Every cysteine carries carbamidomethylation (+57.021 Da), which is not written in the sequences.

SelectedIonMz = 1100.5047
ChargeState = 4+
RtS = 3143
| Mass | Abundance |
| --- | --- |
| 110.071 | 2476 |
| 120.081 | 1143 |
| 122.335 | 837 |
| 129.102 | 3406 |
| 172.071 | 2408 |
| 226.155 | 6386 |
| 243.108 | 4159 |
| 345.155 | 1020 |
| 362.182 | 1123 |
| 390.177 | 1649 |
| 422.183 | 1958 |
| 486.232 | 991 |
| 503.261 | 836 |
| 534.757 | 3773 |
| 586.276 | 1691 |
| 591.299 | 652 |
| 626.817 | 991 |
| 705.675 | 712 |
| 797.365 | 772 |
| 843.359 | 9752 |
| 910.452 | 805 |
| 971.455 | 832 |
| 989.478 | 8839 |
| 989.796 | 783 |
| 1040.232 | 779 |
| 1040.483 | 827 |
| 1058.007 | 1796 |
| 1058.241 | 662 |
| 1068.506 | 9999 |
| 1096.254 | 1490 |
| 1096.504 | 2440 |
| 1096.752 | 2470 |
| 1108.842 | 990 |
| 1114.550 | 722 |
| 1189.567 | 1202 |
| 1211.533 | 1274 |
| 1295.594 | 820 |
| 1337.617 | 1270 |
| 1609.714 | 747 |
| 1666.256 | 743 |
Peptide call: GNAFLDTDNKIEDFTQSCDLHPGDDLVEALPKPCPGCPR (0.90)
PTMs: only the fixed ones | Mass error: -2.1 ppm | Share of listed intensity explained: 85% | Backbone bonds with an ion: 14 of 38 | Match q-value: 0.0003 | From protein: HMW kininogen-II (Kng2, Q6S9I3) | Position in protein: 230-268 | Taxon: Mus musculus | Stretches of unproven order: G1-N2, D6-Q16, S17-D19, P22-E28, P33-C34, P35-R39
Fragment ions: 110.071 is immonium H, 120.081 is immonium F, 172.071 is b2+, 226.155 is int(PK), 243.108 is b3+, 362.182 is a4+, 390.177 is b4+, 422.183 is y7++, 486.232 is y8++, 503.261 is b5+, 534.757 is y9++, 586.276 is y5+, 591.299 is y10++, 626.817 is y11++, 705.675 is y19+++, 843.359 is y7+, 971.455 is y8+, 989.478 is y18++, 1058.007 is y19++, 1068.506 is y9+, 1096.254 is precursor-NH3++++, 1096.504 is precursor-NH3++++ isotope, 1096.752 is precursor-NH3++++ 2nd isotope, 1114.550 is y20++, 1211.533 is b21++, 1295.594 is y23++, 1609.714 is b29++, 1666.256 is b30++

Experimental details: Taxonomy: Mus musculus. Proteins from plasma digested with trypsin, peptides fractionated offline (Dionex Ultimate 3000), separated by Easy-nLC 1200 and measured on Orbitrap Exploris 480 or Q Exactive HF; DDA library runs, DIA for samples. The sample: material: blood plasma. The protease used was trypsin. Precursor fragmentation: HCD.